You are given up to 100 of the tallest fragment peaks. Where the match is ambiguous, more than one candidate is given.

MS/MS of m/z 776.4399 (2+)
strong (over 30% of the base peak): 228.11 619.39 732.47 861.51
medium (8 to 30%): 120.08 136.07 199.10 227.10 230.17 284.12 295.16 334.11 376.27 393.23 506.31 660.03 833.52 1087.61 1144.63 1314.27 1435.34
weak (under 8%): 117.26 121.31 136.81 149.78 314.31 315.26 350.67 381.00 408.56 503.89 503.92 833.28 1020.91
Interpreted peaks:
861.51  b5
619.39  b3
732.47  b4
506.31  b2
1144.63  b8
284.12  PEG internal
227.10  EP internal
199.10  EP-CO internal
393.23  b1
136.07  immonium Y
833.52  a5
230.17  whole tag
1087.61  b7
295.16  y2
Assignment: (tmt)-YLLLEPEGIIY (confidence 0.99)
PTMs: a TMT 6/10/11-plex tag on the N-terminus | Chemical formula: C73[13C]4H119N12[15N]O20 | Calculated mass: 1550.8799 Da | Error: -9.4 ppm | Matched intensity: 66% | Cleavages seen: 8 of 10 | Neutral mass: 1550.865 Da | Order not fixed by the main ion series: P6-E7, I10-Y11

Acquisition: The sample is from Mus musculus. Cleaved with trypsin. Tandem mass spectra were obtained on Orbitrap Exploris 240 by means of HCD fragmentation.